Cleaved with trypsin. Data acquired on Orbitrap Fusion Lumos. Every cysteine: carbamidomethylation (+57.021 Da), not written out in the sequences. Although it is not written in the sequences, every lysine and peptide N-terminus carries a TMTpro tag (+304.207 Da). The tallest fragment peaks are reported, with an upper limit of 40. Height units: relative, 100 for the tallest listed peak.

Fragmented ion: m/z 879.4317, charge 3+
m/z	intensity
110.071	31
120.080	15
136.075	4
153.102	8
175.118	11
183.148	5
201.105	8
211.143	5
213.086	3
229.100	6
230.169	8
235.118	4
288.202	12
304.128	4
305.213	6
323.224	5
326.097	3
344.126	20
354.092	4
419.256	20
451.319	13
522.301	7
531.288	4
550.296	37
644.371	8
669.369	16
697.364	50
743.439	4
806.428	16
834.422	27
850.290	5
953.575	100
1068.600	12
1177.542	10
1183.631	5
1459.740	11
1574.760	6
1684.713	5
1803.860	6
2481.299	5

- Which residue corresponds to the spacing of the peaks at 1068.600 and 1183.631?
  The spacing comes out at 115.031. That corresponds to aspartate (D), residue mass 115.027.

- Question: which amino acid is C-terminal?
  Arginine, written R.

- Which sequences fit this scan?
  NMFHPMDFEDDPLVLNEIR
ID confidence: 0.99

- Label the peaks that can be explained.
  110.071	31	imm. H
120.080	15	imm. F
136.075	4	n/a
153.102	8	n/a
175.118	11	y1
183.148	5	internal PL-CO
201.105	8	internal PM-CO
211.143	5	internal PL
213.086	3	internal DP
229.100	6	internal PM
230.169	8	n/a
235.118	4	internal HP
288.202	12	y2
304.128	4	n/a
305.213	6	intact tag
323.224	5	n/a
326.097	3	n/a
344.126	20	internal PMD
354.092	4	n/a
419.256	20	b1
451.319	13	n/a
522.301	7	a2
531.288	4	y4
550.296	37	b2
644.371	8	y5
669.369	16	a3
697.364	50	b3
743.439	4	y6
806.428	16	a4
834.422	27	b4
850.290	5	n/a
953.575	100	y8
1068.600	12	y9
1177.542	10	b7
1183.631	5	y10
1459.740	11	y12
1574.760	6	y13
1684.713	5	n/a
1803.860	6	n/a
2481.299	5	n/a

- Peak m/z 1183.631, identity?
  The signal at m/z 1183.631 corresponds to y10, namely the last 10 residues (DDPLVLNEIR), charge 1+.

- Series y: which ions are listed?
  y1, y2, y4, y5, y6, y8, y9, y10, y12 and y13.